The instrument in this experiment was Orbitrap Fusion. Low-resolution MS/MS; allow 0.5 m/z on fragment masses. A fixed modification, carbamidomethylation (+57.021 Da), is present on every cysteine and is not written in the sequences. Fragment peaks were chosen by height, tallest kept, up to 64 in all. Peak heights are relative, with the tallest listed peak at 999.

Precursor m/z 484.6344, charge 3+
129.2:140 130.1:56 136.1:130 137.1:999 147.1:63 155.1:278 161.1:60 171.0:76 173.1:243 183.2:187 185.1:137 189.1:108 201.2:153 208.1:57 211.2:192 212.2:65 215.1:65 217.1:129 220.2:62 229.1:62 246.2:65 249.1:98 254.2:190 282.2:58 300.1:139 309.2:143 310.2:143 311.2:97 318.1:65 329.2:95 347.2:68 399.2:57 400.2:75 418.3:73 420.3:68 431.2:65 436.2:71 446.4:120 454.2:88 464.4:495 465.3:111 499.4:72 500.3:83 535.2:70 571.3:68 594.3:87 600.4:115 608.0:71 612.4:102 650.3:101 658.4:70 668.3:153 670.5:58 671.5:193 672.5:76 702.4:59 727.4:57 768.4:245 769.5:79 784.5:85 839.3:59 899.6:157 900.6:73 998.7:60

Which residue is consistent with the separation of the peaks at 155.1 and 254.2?
The residue mass of valine (V) is 99.1, which matches the gap of 99.1.

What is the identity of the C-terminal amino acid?
K, lysine.

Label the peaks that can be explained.
155.1 -> y1, 254.2 -> y2, 464.4 -> y4, 600.4 -> y5, 671.5 -> y6, 784.5 -> y7, 899.6 -> y8, 998.7 -> y9, 500.3 -> y9^2, 608.0 -> y11^2, 658.4 -> y12^2, 454.2 -> b4, 668.3 -> b6, 137.1 -> y1-H2O, 446.4 -> y4-H2O, 220.2 -> b2-H2O, 436.2 -> b4-H2O, 650.3 -> b6-H2O, 465.3 -> y4+i, 672.5 -> y6+i, 900.6 -> y8+i

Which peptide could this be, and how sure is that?
1. K(+8.01)TSEVDLAK(+8.01)PLVK(+8.01): 0.99